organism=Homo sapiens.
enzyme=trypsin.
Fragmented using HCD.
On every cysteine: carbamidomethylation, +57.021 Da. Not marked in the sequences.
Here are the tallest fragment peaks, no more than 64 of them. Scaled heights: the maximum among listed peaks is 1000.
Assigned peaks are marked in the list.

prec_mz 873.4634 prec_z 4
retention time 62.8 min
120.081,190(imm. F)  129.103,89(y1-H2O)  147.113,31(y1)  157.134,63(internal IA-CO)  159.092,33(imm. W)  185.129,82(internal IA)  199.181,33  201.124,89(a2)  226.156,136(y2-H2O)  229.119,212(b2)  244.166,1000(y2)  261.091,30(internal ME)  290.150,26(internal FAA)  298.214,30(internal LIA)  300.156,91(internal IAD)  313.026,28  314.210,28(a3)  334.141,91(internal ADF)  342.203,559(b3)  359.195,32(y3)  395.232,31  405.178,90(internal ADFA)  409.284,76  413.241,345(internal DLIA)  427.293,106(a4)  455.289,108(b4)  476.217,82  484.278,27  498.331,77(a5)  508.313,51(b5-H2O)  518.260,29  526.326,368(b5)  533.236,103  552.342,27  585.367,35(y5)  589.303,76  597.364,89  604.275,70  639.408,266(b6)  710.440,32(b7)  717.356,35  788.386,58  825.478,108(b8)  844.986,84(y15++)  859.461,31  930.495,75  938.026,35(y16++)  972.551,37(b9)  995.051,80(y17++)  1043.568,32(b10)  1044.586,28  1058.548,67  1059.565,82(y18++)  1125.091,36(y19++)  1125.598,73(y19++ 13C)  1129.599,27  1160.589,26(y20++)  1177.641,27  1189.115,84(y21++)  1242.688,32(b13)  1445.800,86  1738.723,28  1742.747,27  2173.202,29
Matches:
1. IDLIAIADFAAGAMENWGLVTYRETALLIDPK - very strong, 99%
Calculated monoisotopic mass: 3489.8218 Da
Precursor error: +0.8 ppm
Intensity explained: 81%
Bond coverage: 20 of 31
Organism: Homo sapiens
Neutral mass: 3489.824 Da